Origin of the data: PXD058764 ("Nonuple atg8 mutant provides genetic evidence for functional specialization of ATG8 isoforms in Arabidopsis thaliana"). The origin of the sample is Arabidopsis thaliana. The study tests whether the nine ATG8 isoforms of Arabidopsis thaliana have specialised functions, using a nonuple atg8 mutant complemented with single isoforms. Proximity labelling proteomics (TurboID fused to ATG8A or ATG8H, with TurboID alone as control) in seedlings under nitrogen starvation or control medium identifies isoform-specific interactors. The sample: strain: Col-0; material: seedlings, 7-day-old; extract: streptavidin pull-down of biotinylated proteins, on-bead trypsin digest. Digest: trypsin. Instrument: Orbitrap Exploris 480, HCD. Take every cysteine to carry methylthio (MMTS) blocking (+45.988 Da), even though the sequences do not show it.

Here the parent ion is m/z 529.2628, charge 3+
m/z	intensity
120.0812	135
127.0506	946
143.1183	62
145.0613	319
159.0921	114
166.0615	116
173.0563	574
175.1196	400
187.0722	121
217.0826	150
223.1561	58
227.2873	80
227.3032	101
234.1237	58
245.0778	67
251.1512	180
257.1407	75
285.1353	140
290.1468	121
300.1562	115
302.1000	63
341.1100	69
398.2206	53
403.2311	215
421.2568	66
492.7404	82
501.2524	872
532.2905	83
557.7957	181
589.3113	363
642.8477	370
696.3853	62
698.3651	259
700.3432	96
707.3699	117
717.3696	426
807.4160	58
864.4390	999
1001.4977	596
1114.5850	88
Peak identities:
175.1196	y1+
290.1468	y2+
403.2311	y3+
589.3113	y4+
717.3696	y5+
864.4390	y6+
1001.4977	y7+
501.2524	y7++
1114.5850	y8+
557.7957	y8++
642.8477	y10++
707.3699	y11++
173.0563	b2+
302.1000	b3+
700.3432	y5-NH3+
492.7404	y7-NH3++
698.3651	y11-H2O++
341.1100	b4-H2O+
145.0613	a2+
187.0722	int EG
217.0826	int DE-CO
223.1561	int IH-CO
245.0778	int DE
251.1512	int IH
257.1407	int HF-CO
285.1353	int HF
300.1562	int EGL
398.2206	int IHF
421.2568	int GLIH
120.0812	imm. F
159.0921	imm. W
Candidate: GDEGLIHFQWLDR (99%)
Chemical formula: C72H104N20O21; Theoretical neutral mass: 1584.7685 Da; Precursor error: -1.2 ppm; Explained intensity: 83%; Bond coverage: 10 of 12; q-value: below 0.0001